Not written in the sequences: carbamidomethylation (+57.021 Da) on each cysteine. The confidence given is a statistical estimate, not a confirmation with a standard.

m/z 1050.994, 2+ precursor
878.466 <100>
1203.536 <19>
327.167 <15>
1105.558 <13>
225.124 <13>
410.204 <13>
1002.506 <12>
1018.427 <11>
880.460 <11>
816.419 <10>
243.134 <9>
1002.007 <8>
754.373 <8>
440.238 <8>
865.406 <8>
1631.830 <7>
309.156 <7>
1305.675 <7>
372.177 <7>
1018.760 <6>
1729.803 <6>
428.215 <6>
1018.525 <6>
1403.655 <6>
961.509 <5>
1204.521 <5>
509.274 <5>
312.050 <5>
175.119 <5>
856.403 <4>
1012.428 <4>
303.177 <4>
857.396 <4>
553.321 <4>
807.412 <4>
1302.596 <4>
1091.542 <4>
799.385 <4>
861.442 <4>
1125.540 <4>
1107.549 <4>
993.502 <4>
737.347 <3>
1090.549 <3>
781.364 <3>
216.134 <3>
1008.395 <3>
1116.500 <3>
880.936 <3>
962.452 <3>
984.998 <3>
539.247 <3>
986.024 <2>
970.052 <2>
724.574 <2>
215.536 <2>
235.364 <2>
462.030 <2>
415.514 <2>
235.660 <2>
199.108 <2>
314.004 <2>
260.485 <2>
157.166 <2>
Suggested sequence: [Acetyl]-SLEPTQTVSGT[Phospho]PPMLHQR (prob. 99%)
Elemental formula: C86H142N25O32PS
Calculated monoisotopic mass: 2099.9711 Da
Order not fixed by the main ion series: S1-L2, P4-Q6, G10-T11, P12-M14
Ion assignments: y7 at 878.466, y10 at 1203.536, internal PTQ at 327.167, y10-98 at 1105.558, b2-18 at 225.124, precursor-98^2+i at 1002.506, y15-98^2 at 816.419, b2 at 243.134, precursor-98^2 at 1002.007, y3 at 440.238, y15^2 at 865.406, y15-98 at 1631.830, internal PTQ-18 at 309.156, y12-98 at 1305.675, b3 at 372.177, y15 at 1729.803, internal PTQT at 428.215, y9-98 at 1018.525, y12 at 1403.655, y8-98 at 961.509, y10+i at 1204.521, y1 at 175.119, y15-18^2 at 856.403, y2 at 303.177, y4 at 553.321, y11 at 1302.596, b7 at 799.385, y7-17 at 861.442, b11-98 at 1125.540, b7-18 at 781.364, y9 at 1116.500, y16-98^2 at 880.936, internal PT at 199.108

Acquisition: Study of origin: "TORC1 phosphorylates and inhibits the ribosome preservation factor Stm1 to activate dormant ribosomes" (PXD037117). The study's record names Saccharomyces cerevisiae and Homo sapiens. The sample: extract: phosphopeptides (Fe(III)-IMAC enrichment). Spectra were acquired on Orbitrap Fusion Lumos.